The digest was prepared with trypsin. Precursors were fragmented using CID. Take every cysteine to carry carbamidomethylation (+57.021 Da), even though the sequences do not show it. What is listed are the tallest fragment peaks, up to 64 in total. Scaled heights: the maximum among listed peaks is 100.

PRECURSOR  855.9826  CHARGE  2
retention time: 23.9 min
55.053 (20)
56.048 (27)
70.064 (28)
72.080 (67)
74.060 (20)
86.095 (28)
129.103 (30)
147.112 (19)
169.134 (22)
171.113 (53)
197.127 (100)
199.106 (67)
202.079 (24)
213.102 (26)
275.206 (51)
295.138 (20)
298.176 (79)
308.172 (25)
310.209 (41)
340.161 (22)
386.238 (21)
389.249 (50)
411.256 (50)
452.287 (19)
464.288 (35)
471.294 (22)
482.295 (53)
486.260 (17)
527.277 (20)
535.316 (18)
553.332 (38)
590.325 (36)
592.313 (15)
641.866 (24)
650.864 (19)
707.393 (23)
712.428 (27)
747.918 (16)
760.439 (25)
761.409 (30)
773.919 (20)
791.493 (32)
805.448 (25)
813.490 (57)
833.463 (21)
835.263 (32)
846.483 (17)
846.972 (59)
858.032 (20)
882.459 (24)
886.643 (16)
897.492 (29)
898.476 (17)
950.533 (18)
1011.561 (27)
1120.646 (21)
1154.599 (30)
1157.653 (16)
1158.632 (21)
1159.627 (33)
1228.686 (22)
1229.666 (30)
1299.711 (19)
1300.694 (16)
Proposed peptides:
  TPVLAAFLHGISN(+0.98)NKK, 0.75
  TPVLAAFLHGISNN(+0.98)KK, 0.15
Measured neutral mass: 1709.951 Da
Peak annotations, assuming the first: int PV (197.127), b3 (298.176), immonium V (72.080), b2 (199.106), p-H2O++ (846.972), b8 (813.490), a2 (171.113), b5 (482.295), y2 (275.206), y3 (389.249), b4 (411.256), int PVL (310.209), b6 (553.332), b5-H2O (464.288), y1-H2O (129.103), y11 (1229.666), y7 (761.409), immonium L/I (86.095), immonium P (70.064), y9 (1011.561), y15++ (805.448), int LHG (308.172), y13++ (707.393), int PV-CO (169.134), y10 (1158.632), b11 (1120.646), b15-H2O++ (773.919), a1 (74.060), y12++ (650.864), y1 (147.112), int PVLAA (452.287), b6-H2O (535.316), b9 (950.533), y8 (898.476), y14-H2O++ (747.918), y12 (1300.694)